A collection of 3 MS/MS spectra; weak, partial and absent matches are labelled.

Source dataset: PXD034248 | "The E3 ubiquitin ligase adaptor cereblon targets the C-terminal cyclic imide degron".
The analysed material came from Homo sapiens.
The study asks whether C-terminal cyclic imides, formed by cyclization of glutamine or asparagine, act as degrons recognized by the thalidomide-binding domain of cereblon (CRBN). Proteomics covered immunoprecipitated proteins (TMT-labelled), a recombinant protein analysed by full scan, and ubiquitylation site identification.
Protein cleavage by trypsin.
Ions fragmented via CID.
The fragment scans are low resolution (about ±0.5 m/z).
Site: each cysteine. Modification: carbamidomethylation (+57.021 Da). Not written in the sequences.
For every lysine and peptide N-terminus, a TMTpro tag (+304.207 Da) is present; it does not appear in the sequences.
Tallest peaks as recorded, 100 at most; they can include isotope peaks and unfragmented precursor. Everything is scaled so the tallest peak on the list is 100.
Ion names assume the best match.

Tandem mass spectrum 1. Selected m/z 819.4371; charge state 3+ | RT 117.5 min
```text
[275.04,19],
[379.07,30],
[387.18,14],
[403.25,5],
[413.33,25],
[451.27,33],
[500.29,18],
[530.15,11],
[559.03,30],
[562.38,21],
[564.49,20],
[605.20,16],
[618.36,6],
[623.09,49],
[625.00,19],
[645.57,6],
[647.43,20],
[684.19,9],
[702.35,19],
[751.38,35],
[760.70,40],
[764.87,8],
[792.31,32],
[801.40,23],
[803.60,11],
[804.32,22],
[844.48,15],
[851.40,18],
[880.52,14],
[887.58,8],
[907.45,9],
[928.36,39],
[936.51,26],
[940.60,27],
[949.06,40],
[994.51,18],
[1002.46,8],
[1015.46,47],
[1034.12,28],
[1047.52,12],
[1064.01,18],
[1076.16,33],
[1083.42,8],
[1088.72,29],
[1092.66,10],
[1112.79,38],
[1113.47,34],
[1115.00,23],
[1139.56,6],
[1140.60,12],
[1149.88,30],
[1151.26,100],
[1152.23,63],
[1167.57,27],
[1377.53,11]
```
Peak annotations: -
ID: unassigned

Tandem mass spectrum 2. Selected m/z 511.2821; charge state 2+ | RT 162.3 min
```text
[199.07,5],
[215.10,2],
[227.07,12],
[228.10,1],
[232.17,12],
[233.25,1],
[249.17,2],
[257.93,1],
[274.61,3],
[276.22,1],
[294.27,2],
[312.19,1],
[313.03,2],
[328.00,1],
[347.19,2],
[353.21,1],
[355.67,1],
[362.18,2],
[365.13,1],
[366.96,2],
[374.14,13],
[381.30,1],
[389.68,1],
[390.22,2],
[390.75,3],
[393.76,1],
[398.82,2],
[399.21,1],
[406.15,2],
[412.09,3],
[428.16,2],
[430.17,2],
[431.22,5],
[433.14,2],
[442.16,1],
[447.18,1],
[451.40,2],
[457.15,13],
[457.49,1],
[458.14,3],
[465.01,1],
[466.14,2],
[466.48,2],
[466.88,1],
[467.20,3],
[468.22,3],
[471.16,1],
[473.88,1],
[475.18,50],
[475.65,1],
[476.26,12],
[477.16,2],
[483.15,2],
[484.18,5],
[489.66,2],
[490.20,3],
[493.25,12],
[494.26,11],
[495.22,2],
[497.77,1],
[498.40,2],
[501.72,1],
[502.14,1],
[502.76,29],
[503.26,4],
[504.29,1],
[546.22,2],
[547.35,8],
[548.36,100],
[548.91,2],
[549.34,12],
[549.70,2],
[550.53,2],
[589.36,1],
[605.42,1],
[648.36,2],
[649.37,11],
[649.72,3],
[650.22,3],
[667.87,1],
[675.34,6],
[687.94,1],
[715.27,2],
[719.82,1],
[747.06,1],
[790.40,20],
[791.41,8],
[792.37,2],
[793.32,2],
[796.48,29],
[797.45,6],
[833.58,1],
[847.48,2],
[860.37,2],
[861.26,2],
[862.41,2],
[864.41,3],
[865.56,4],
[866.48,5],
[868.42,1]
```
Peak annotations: -
ID: not identified

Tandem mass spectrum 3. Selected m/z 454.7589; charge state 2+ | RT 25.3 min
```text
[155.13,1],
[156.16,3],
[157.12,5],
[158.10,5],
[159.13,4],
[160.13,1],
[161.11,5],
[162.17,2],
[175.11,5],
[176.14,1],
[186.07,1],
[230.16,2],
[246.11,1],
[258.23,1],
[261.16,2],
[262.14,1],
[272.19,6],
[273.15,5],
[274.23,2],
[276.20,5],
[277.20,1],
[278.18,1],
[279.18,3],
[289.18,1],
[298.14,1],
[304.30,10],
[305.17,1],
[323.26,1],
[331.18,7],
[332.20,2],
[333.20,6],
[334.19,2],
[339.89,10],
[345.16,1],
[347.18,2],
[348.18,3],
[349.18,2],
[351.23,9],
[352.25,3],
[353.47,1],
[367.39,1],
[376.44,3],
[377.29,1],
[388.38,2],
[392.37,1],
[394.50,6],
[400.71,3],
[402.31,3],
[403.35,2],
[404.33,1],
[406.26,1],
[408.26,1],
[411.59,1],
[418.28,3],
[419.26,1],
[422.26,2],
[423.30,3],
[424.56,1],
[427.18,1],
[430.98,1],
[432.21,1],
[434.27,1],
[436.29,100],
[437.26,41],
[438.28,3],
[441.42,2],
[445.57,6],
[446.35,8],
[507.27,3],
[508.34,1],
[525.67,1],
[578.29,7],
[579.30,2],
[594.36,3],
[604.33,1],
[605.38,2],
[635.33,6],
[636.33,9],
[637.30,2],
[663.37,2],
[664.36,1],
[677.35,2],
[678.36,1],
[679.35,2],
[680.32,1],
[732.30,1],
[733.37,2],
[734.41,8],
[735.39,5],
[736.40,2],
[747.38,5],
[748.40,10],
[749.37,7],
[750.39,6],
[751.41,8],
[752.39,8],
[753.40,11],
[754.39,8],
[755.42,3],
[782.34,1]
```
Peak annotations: -
ID: no confident match